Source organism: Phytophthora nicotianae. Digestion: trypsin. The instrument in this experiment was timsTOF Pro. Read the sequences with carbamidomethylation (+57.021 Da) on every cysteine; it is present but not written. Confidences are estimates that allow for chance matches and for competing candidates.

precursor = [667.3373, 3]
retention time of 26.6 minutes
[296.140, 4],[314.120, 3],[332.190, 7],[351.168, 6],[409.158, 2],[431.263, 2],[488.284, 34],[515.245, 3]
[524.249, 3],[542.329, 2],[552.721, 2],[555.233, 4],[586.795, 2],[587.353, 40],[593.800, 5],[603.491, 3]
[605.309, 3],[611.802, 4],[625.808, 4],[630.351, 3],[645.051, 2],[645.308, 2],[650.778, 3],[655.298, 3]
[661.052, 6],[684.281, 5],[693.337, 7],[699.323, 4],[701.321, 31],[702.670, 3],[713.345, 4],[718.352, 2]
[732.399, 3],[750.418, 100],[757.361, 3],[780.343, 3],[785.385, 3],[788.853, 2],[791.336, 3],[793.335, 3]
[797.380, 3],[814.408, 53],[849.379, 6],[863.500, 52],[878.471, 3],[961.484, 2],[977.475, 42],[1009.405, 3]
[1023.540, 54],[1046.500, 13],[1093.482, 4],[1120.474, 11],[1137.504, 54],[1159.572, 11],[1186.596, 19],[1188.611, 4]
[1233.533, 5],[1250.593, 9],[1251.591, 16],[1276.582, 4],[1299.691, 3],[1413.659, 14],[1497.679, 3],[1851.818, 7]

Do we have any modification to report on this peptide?
Nope.

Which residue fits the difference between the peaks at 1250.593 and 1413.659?
Observed 163.066, residue mass 163.063, matched to tyrosine (Y).

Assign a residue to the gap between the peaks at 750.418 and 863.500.
The gap comes to 113.082. The residue that fits is leucine or isoleucine (L/I), residue mass 113.084.

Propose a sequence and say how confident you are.
1. KDTNNQLYCIYVGVGQK (confident)

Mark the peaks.
y_7 at 750.418; b_9 at 1137.504; y_9 at 1023.540; b_7 at 814.408; y_8 at 863.500; b_8 at 977.475; y_6 at 587.353; y_5 at 488.284; b_6 at 701.321; y_10 at 1186.596; b_11 at 1413.659; b_9-NH3 at 1120.474; b_10 at 1250.593; y_3 at 332.190; b_6²⁺ at 351.168; y_10²⁺ at 593.800; b_13²⁺ at 785.385; b_7-NH3 at 797.380; y_11 at 1299.691; y_4 at 431.263